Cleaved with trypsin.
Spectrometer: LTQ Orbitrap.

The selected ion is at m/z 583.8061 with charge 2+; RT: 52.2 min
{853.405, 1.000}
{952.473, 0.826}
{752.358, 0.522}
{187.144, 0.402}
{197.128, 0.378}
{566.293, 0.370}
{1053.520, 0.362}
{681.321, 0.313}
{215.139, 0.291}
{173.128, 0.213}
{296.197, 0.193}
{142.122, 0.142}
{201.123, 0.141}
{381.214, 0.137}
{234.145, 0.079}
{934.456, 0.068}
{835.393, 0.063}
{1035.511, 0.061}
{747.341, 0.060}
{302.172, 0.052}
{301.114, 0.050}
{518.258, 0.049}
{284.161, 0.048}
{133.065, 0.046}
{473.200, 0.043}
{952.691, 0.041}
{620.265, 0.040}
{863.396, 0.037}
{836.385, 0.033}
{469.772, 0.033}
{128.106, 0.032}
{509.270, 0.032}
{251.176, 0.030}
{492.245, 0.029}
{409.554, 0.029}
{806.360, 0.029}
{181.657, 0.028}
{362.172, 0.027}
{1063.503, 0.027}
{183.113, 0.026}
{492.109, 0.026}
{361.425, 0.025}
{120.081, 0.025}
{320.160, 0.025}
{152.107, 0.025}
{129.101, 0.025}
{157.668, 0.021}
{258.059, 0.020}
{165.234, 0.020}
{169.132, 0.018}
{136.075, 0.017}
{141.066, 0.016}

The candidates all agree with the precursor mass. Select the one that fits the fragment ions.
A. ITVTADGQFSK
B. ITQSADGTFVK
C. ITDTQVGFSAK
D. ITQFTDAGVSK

Which one? A, ITVTADGQFSK. The matched b and y ions number 10 for A, 3 for B, 4 for C and 4 for D.

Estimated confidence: confident, 99%
Labelled peaks: [(120.081, "immonium F"), (129.101, "y1-H2O"), (173.128, "int TV-CO"), (183.113, "int TV-H2O"), (187.144, "a2"), (197.128, "b2-H2O"), (201.123, "int TV"), (215.139, "b2"), (234.145, "y2"), (284.161, "int TVT-H2O"), (296.197, "b3-H2O"), (301.114, "int DGQ"), (302.172, "int TVT"), (381.214, "y3"), (492.245, "y4-NH3"), (509.270, "y4"), (518.258, "y10-H2O^2"), (566.293, "y5"), (681.321, "y6"), (752.358, "y7"), (835.393, "y8-H2O"), (836.385, "y8-NH3"), (853.405, "y8"), (934.456, "y9-H2O"), (952.473, "y9"), (1035.511, "y10-H2O"), (1053.520, "y10")]